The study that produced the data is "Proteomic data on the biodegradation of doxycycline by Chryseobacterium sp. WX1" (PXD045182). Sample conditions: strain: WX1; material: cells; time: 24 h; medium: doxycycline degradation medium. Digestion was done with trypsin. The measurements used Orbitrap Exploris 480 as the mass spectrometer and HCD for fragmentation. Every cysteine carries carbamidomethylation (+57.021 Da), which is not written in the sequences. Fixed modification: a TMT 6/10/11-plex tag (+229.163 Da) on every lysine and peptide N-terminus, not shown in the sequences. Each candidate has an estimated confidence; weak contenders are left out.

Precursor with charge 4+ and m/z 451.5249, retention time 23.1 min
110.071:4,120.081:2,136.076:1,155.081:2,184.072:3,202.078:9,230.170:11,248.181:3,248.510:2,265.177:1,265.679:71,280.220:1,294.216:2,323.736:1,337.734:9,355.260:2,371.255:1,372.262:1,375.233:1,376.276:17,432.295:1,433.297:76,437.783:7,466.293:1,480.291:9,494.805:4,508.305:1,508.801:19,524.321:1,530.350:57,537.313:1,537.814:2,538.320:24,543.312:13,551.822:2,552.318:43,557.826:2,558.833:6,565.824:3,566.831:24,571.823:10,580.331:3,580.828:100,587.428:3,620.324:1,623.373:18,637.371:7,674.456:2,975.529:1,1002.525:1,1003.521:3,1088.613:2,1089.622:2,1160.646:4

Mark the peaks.
376.28 = y1 +K | 433.30 = y2 +G | 530.35 = y3 +P | 265.68 = y3(2+) | 587.43 = b1 +K | 294.22 = b1(2+) | 674.46 = b2 +S | 337.73 = b2(2+) | 480.29 = b5(2+) +PMG | 508.80 = b6(2+) +G | 552.32 = b7(2+) +S | 1160.65 = b8 +G | 580.83 = b8(2+) | 637.37 = b9(2+) +L | 543.31 = b7-H2O(2+) | 571.82 = b8-H2O(2+) | 155.08 = int PG | 230.17 = intact tag

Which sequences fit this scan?
KSPMGGSGLPGK
Match probability: 0.99

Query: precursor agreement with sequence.
The m/z should be 451.5246 in theory, so the error is +0.7 ppm.